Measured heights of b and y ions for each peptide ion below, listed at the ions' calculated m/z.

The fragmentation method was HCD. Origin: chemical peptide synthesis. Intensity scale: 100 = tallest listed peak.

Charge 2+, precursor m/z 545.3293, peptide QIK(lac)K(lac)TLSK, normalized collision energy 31
147.113 = 36 = y1
242.150 = 15 = b2
324.700 = 1 = y5^2+
347.229 = 31 = y3
424.758 = 31 = y6^2+
442.266 = 6 = b3
448.277 = 51 = y4
472.277 = 8 = b7^2+
481.300 = 1 = y7^2+
642.382 = 7 = b4
648.393 = 100 = y5
743.430 = 4 = b5
848.509 = 63 = y6
943.546 = 1 = b7

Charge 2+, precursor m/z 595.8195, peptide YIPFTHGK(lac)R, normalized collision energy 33
175.119 = 6 = y1
277.155 = 6 = b2
285.161 = 5 = y4^2+
335.685 = 12 = y5^2+
375.235 = 1 = y2
409.219 = 10 = y6^2+
432.257 = 14 = y3
457.746 = 100 = y7^2+
514.288 = 3 = y8^2+
569.315 = 19 = y4
670.363 = 38 = y5
817.432 = 19 = y6
914.484 = 89 = y7

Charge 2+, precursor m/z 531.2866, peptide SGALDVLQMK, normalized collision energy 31
145.061 = 69 = b2
147.113 = 38 = y1
216.098 = 100 = b3
278.153 = 17 = y2
329.182 = 11 = b4
406.212 = 10 = y3
444.209 = 4 = b5
519.296 = 28 = y4
618.364 = 26 = y5
656.361 = 6 = b7
733.391 = 93 = y6
846.475 = 36 = y7
917.512 = 5 = y8

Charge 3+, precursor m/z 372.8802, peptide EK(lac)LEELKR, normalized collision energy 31
175.119 = 28 = y1
208.653 = 21 = y3^2+
273.174 = 6 = y4^2+
303.214 = 20 = y2
330.166 = 4 = b2
337.695 = 29 = y5^2+
394.237 = 100 = y6^2+
416.298 = 15 = y3
443.250 = 2 = b3
494.295 = 11 = y7^2+
545.341 = 34 = y4
674.383 = 24 = y5
701.335 = 1 = b5
787.467 = 2 = y6

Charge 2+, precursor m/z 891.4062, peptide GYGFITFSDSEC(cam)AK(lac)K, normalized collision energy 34
147.113 = 17 = y1
221.092 = 49 = b2
278.114 = 100 = b3
347.229 = 40 = y2
418.266 = 22 = y3
425.182 = 22 = b4
538.266 = 4 = b5
639.314 = 2 = b6

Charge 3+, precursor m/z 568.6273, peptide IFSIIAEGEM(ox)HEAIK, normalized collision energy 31
147.113 = 100 = y1
260.197 = 28 = y2
261.160 = 96 = b2
299.171 = 7 = y5^2+
331.234 = 35 = y3
348.192 = 55 = b3
372.689 = 2 = y6^2+
437.210 = 46 = y7^2+
460.277 = 17 = y4
461.276 = 14 = b4
465.721 = 15 = y8^2+
530.242 = 23 = y9^2+
565.761 = 65 = y10^2+
574.360 = 1 = b5
597.336 = 25 = y5
622.303 = 66 = y11^2+
622.803 = 47 = b11^2+
678.845 = 7 = y12^2+
687.324 = 3 = b12^2+
722.361 = 56 = y13^2+
744.371 = 34 = y6
795.895 = 6 = y14^2+
831.461 = 1 = b8
873.413 = 21 = y7
930.435 = 60 = y8
960.504 = 1 = b9
1059.478 = 35 = y9
1130.515 = 72 = y10
1243.599 = 38 = y11
1244.598 = 15 = b11
1444.678 = 2 = b13

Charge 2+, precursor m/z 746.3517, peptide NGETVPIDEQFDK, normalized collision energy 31
147.113 = 10 = y1
172.072 = 19 = b2
301.114 = 23 = b3
402.162 = 11 = b4
409.208 = 6 = y3
496.240 = 4 = y8^2+
501.230 = 3 = b5
537.267 = 6 = y4
545.774 = 1 = y9^2+
666.309 = 7 = y5
781.336 = 7 = y6
894.420 = 4 = y7
955.437 = 1 = b9
991.473 = 100 = y8
1090.542 = 10 = y9
1191.589 = 10 = y10
1320.632 = 1 = y11
1377.653 = 1 = y12

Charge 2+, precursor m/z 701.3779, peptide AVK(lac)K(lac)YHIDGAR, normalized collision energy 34
171.113 = 9 = b2
175.119 = 20 = y1
246.156 = 2 = y2
303.178 = 71 = y3
334.677 = 7 = y6^2+
371.229 = 45 = b3
416.209 = 4 = y7^2+
418.204 = 27 = y4
516.267 = 14 = y8^2+
531.289 = 31 = y5
571.345 = 10 = b4
616.325 = 62 = y9^2+
665.859 = 13 = y10^2+
668.347 = 68 = y6
734.408 = 3 = b5
831.411 = 100 = y7
871.467 = 13 = b6
984.551 = 5 = b7
1031.527 = 75 = y8
1099.578 = 7 = b8
1156.600 = 2 = b9
1227.637 = 2 = b10
1231.643 = 48 = y9